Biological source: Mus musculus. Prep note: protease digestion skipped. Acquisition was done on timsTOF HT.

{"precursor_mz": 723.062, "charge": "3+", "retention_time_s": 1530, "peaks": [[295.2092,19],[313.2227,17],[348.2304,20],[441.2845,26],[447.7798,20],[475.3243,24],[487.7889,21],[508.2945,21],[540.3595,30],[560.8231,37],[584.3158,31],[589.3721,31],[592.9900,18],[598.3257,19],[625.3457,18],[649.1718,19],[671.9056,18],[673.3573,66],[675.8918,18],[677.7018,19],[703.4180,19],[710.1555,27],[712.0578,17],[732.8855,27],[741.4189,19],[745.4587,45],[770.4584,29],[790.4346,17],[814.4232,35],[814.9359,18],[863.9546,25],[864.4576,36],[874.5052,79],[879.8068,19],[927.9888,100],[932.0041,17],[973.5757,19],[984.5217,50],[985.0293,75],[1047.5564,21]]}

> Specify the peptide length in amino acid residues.
Residue count: 21.

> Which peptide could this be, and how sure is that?
#1 AKLGAVYTEGGFVEGVNKKLS 99%

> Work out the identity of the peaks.
y4 (475.3243), y5 (589.3721), y7 (745.4587), y8 (874.5052), y9 (973.5757), y10++ (560.8231), y14++ (732.8855), y15++ (814.4232), y16++ (863.9546), y18++ (927.9888), y19++ (984.5217), b3 (313.2227), b5 (441.2845), b6 (540.3595), b7 (703.4180), b11 (1047.5564), y13-H2O++ (673.3573), b3-H2O (295.2092), y16++ iso1 (864.4576), y19++ iso1 (985.0293)

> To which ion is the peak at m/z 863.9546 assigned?
The peak at m/z 863.9546 belongs to y16++, i.e. the last 16 residues (VYTEGGFVEGVNKKLS), charge 2+.